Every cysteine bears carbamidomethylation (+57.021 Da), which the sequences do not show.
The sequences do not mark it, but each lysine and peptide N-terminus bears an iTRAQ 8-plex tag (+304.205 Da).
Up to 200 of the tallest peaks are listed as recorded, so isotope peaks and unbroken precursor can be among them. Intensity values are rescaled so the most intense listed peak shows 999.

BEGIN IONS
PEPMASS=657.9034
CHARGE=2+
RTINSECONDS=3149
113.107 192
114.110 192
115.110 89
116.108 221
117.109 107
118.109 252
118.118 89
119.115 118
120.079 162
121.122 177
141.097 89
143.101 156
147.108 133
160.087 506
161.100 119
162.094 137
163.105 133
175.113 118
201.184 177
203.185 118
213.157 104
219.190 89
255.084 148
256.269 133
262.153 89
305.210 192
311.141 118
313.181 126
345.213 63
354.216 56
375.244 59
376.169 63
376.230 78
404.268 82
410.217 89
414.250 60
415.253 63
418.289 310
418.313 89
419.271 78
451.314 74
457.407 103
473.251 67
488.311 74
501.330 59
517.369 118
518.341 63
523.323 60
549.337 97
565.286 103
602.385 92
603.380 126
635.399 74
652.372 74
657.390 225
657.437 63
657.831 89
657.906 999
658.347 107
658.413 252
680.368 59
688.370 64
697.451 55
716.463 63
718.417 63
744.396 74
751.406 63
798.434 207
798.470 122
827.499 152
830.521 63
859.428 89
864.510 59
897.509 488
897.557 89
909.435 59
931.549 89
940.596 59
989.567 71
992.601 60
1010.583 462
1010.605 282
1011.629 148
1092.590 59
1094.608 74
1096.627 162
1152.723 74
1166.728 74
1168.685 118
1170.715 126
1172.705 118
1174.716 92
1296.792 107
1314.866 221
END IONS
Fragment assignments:
| m/z | ion |
|---|---|
| 262.153 | y2 +SR |
| 375.244 | y3 +L |
| 488.311 | y4 +I |
| 635.399 | y5 +F |
| 798.470 | y6 +Y |
| 897.509 | y7 +V |
| 418.289 | b1 +I |
| 517.369 | b2 +V |
| 827.499 | b4 +YF |
| 940.596 | b5 +I |
| 113.107 | reporter ion |
| 114.110 | reporter ion |
| 115.110 | reporter ion |
| 116.108 | reporter ion |
| 117.109 | reporter ion |
| 118.109 | reporter ion |
| 118.118 | reporter ion |
| 119.115 | reporter ion |
| 121.122 | reporter ion |
Best match: IVYFILSR 0.90
Mods: only the fixed ones; Monoisotopic mass: 1313.8014 Da; Intensity explained: 24%; Cleavages seen: 6 of 7; Protein's organism: Mus musculus; Measured neutral mass: 1313.792 Da; Residues whose order the peaks leave open: S7-R8

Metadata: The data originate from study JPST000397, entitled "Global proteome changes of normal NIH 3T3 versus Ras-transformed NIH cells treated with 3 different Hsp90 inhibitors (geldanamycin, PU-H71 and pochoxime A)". The specimen is from Mus musculus. The protein sample was treated with trypsin for digestion. What were the spectra measured on? TripleTOF 5600.